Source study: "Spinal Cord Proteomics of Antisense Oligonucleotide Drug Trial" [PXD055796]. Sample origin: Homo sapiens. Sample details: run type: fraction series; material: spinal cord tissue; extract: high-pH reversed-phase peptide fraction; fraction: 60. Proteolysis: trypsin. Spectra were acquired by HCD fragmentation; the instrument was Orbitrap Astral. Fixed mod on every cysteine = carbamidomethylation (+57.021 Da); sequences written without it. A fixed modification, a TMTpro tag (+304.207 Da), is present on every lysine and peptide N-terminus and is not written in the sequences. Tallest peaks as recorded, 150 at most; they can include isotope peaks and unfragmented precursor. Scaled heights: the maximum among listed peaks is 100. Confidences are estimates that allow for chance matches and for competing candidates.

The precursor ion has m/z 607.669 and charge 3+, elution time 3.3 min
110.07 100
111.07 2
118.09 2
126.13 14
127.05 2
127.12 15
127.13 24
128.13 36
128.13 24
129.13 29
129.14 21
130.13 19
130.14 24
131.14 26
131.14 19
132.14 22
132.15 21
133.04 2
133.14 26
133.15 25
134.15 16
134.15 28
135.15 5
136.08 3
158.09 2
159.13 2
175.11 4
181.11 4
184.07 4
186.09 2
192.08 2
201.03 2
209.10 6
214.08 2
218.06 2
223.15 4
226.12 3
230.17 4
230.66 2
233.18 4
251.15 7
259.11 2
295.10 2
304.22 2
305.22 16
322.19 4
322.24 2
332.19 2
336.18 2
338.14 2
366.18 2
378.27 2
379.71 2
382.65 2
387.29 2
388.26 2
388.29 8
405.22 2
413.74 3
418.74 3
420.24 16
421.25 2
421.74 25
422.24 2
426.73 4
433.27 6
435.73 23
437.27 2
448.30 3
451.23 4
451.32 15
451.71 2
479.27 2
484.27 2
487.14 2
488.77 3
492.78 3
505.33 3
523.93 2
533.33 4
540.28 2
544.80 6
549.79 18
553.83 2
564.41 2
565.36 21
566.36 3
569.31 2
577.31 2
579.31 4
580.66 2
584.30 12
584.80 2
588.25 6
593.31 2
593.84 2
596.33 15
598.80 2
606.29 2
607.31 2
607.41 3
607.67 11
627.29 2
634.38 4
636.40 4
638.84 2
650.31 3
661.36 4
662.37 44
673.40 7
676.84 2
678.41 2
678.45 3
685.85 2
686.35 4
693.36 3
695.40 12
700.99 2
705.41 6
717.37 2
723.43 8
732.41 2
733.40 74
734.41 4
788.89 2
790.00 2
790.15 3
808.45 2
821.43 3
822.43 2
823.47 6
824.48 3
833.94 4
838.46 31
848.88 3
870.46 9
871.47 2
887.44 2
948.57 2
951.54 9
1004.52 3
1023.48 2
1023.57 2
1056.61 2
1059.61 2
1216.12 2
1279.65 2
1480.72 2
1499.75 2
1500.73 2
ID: DLEAHIDSANK - 0.99
Bond coverage: 10 of 10 | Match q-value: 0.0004 | Protein match: Myosin-9 (MYH9, P35579) | Location: 1621-1631 | Species: Homo sapiens | Residues whose order the peaks leave open: none
Peak identities:
451.32	y1
565.36	y2
636.40	y3
723.43	y4
838.46	y5
951.54	y6
544.80	y7²⁺
420.24	b1
533.33	b2
662.37	b3
733.40	b4
870.46	b5
435.73	b5²⁺
549.79	b7²⁺
593.31	b8²⁺
685.85	b10²⁺
821.43	y5-NH3
426.73	b5-H2O²⁺
584.30	b8-H2O²⁺
676.84	b10-H2O²⁺
505.33	a2
705.41	a4
607.67	prec³⁺
181.11	int AH-CO
209.10	int AH
223.15	int HI-CO
251.15	int HI
338.14	int EAH
366.18	int HID
110.07	immonium H
305.22	tag ion
126.13	tag reporter
127.12	tag reporter
127.13	tag reporter
128.13	tag reporter
128.13	tag reporter
129.13	tag reporter
129.14	tag reporter
130.13	tag reporter
130.14	tag reporter
131.14	tag reporter
131.14	tag reporter
132.14	tag reporter
132.15	tag reporter
133.14	tag reporter
133.15	tag reporter
134.15	tag reporter
134.15	tag reporter
135.15	tag reporter
111.07	immonium H iso1
421.25	b1 iso1
566.36	y2 iso1
584.80	b8-H2O²⁺ iso1
734.41	b4 iso1
822.43	y5-NH3 iso1
871.47	b5 iso1